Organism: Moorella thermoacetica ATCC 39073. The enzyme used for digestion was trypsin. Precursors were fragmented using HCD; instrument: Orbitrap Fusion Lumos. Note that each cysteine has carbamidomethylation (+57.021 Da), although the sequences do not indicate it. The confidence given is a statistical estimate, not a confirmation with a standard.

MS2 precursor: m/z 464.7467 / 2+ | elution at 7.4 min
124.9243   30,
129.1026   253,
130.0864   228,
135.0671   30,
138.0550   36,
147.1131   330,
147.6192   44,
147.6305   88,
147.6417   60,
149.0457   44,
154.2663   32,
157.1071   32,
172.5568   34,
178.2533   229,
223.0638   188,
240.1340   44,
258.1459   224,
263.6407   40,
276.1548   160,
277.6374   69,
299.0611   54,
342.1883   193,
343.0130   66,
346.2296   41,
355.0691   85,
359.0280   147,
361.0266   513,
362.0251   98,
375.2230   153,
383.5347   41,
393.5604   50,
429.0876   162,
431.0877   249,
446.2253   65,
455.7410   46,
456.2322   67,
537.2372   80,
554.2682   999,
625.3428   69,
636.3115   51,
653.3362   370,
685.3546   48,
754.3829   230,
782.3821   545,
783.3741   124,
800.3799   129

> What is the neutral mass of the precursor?
927.479 Da [(m/z − 1.00728) × 2].

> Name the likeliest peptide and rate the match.
- RANPDVEK - 98%

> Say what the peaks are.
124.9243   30 ?,
129.1026   253 y1-H2O,
130.0864   228 y1-NH3,
135.0671   30 ?,
138.0550   36 ?,
147.1131   330 y1,
147.6192   44 ?,
147.6305   88 ?,
147.6417   60 ?,
149.0457   44 ?,
154.2663   32 ?,
157.1071   32 ?,
172.5568   34 ?,
178.2533   229 ?,
223.0638   188 ?,
240.1340   44 ?,
258.1459   224 y2-H2O,
263.6407   40 ?,
276.1548   160 y2,
277.6374   69 b5²⁺,
299.0611   54 ?,
342.1883   193 b3,
343.0130   66 ?,
346.2296   41 ?,
355.0691   85 ?,
359.0280   147 ?,
361.0266   513 ?,
362.0251   98 ?,
375.2230   153 y3,
383.5347   41 ?,
393.5604   50 ?,
429.0876   162 ?,
431.0877   249 ?,
446.2253   65 ?,
455.7410   46 parent-H2O²⁺,
456.2322   67 parent-NH3²⁺,
537.2372   80 b5-NH3,
554.2682   999 b5,
625.3428   69 a6,
636.3115   51 b6-NH3,
653.3362   370 b6,
685.3546   48 ?,
754.3829   230 a7,
782.3821   545 b7,
783.3741   124 ?,
800.3799   129 ?

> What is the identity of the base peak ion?
You are looking at b5 at m/z 554.2682, which corresponds to the first 5 residues (RANPD), charge 1+.

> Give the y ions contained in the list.
y1, y2 and y3.

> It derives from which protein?
Hemerythrin HHE cation binding domain protein (Moth_1931, Q2RH59), residues 120 to 127 (other genes whose proteins hold it: 2).

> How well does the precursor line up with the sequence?
From the calculated m/z, 464.7460, an error of +1.6 ppm follows.